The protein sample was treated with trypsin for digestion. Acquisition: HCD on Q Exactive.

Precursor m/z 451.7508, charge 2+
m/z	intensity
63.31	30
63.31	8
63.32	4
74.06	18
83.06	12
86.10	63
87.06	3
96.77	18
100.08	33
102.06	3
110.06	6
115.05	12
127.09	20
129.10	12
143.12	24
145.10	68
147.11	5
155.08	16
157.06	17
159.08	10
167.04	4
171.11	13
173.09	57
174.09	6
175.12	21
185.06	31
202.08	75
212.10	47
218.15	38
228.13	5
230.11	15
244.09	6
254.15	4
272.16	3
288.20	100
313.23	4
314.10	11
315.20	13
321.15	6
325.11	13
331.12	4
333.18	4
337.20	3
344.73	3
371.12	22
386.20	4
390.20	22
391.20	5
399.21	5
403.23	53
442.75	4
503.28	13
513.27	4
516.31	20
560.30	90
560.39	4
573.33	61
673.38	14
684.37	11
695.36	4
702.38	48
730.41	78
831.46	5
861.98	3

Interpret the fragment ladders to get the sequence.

Charge 2+ and m/z 451.7508 put the neutral mass of the precursor at 901.487 Da.

y series from the C-terminal end, starting value H2O + H+ (19.018):
y1 147.11: +128.09 = K
y2 218.15: +71.04 = A
y3 333.18: +115.03 = D
y4 390.20: +57.02 = G
y5 503.28: +113.08 = L/I
y6 560.30: +57.02 = G
y7 673.38: +113.08 = L/I
y8 730.41: +57.03 = G
y9 831.46: +101.05 = T
From the last y ion to the intact peptide (MH+): 71.03 = A

b ladder (N-terminus first), start = proton (1.007):
b2 173.09: +172.08 = maybe A + T; order not shown
b3 230.11: +57.02 = G

Result: ATGLGLGDAK, 901.487 Da (calculated). Caveat: nothing in these steps tells L from I.

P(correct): 99%
Assignments:
Imm-T 74.06
Imm-L/I 86.10
y1-H2O+ 129.10
internal GL-CO 143.12
a2+ 145.10
y1+ 147.11
b2-H2O+ 155.08
internal TG 159.08
internal GL 171.11
b2+ 173.09
b3-H2O+ 212.10
y2+ 218.15
internal GLG 228.13
b3+ 230.11
internal GDA 244.09
internal TGL-H2O 254.15
internal TGL 272.16
y3+ 333.18
y7++ 337.20
y4+ 390.20
p-H2O++ 442.75
y5+ 503.28
y6+ 560.30
y7+ 673.38
y8+ 730.41
y9+ 831.46